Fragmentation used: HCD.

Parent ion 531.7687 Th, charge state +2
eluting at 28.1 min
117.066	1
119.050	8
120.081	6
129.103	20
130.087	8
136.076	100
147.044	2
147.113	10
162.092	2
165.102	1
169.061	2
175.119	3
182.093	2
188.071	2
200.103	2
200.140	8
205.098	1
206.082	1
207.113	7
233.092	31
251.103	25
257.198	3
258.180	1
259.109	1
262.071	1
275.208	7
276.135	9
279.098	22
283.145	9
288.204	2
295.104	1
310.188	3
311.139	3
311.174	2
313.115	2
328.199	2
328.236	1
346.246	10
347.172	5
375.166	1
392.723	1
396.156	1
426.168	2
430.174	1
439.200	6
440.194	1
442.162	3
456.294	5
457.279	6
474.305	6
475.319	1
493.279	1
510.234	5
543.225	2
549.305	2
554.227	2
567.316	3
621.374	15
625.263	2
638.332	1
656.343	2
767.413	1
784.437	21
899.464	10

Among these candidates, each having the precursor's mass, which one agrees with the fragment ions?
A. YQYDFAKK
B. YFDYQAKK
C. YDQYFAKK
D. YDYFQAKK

The answer is D. Number of matched b and y ions: 4 for A, 7 for B, 7 for C and 10 for D.

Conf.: 0.99
Annotated peaks:
  136.08 Y immonium
  251.10 a2
  279.10 b2
  784.44 y6
  129.10 y1-H2O
  621.37 y5
  147.11 y1
  899.46 y7
  346.25 y3
  283.15 internal YF-CO
  276.14 internal FQ
  130.09 y1-NH3
  200.14 internal AK
  275.21 y2
  120.08 F immonium
  439.20 internal YFQ
  457.28 y4-NH3
  474.31 y4
  347.17 internal FQA
  456.29 y4-H2O
  510.23 internal YFQA
  311.14 internal YF
  442.16 b3
  257.20 y2-H2O
  426.17 internal DYF
  200.10 internal QA
  328.20 internal QAK
  554.23 internal DYFQ
  328.24 y3-H2O
  392.72 y6++
  767.41 y6-NH3
  258.18 y2-NH3